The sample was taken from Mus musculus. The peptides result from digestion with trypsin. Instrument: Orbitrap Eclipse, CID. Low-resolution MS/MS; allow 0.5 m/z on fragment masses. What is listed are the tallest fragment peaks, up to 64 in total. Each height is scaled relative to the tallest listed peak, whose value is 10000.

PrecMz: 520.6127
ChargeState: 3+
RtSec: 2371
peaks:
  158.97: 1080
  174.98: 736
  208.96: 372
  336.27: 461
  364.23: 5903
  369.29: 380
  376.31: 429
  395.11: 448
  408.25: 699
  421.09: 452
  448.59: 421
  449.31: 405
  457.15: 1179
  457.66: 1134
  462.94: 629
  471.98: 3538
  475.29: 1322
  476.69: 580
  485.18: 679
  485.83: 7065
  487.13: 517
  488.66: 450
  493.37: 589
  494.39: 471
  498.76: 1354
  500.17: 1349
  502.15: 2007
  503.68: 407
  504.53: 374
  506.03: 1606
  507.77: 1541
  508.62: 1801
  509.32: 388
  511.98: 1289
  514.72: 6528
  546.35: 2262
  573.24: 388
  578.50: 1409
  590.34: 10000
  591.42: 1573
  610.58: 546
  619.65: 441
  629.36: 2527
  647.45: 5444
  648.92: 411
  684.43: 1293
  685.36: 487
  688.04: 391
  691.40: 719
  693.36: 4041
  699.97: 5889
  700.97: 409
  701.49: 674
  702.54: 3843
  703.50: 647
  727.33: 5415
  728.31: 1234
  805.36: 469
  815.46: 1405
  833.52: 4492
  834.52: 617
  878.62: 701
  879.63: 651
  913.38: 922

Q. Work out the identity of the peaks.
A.
m/z 158.97: immonium W
m/z 364.23: y6²⁺
m/z 376.31: b1
m/z 408.25: b5-H2O²⁺
m/z 457.15: y7²⁺
m/z 475.29: b2
m/z 485.83: b6²⁺
m/z 498.76: y8-H2O²⁺
m/z 502.15: y4-NH3
m/z 507.77: y8²⁺
m/z 514.72: p-H2O³⁺
m/z 546.35: b3
m/z 573.24: y5-NH3
m/z 578.50: b8²⁺
m/z 590.34: y5
m/z 591.42: y5 iso1
m/z 647.45: b4
m/z 684.43: b10-H2O²⁺
m/z 693.36: b10²⁺
m/z 727.33: y6
m/z 728.31: y6 iso1
m/z 815.46: b5-H2O
m/z 833.52: b5
m/z 834.52: b5 iso1
m/z 913.38: y7

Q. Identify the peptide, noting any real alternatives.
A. (+304.21)-AVATWHANTER
Conf.: 99%